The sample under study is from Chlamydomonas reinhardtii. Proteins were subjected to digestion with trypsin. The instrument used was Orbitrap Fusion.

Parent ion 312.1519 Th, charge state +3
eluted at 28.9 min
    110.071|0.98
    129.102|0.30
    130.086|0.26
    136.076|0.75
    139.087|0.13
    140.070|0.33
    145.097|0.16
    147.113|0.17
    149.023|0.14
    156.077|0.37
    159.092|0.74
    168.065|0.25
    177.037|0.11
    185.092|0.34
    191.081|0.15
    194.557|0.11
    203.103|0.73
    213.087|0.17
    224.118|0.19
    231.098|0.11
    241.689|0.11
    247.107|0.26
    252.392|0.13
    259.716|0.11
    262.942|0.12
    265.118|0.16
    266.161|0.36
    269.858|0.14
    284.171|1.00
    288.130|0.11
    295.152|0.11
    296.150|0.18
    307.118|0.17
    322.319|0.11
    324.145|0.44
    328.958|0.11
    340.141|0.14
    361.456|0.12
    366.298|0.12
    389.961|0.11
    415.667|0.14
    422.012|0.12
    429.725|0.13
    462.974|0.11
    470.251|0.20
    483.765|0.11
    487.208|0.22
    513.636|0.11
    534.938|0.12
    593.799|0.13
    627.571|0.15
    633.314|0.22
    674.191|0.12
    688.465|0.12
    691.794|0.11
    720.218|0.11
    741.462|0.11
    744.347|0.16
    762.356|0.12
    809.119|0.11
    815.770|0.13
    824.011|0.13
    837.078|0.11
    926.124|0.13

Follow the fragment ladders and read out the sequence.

For precursor m/z 312.1519 and charge 3+: neutral mass 933.434 Da.

y series | from C-terminus | start H2O + H+ (19.018):
y1 147.113: +128.095 = K
y2 284.171: +137.058 = H
y3 470.251: +186.080 = W
y4 633.314: +163.063 = Y
y5 762.356: +129.042 = E
Subtracting the last y ion from MH+: 172.09 = possibly A + T (order not shown)

These steps get as far as [172.09]EYWHK, leaving the gaps open.

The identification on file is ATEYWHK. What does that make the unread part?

AT weighs 172.085, for the gap of 172.09.
Calculated mass 933.434 Da; observed 933.434 Da.

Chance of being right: 99%
Ions assigned:
284.171	y2
110.071	immonium H
136.076	immonium Y
159.092	immonium W
266.161	y2-H2O
129.102	y1-H2O
130.086	y1-NH3
487.208	internal YWH
633.314	y4
470.251	y3
147.113	y1
145.097	a2
744.347	y5-H2O
762.356	y5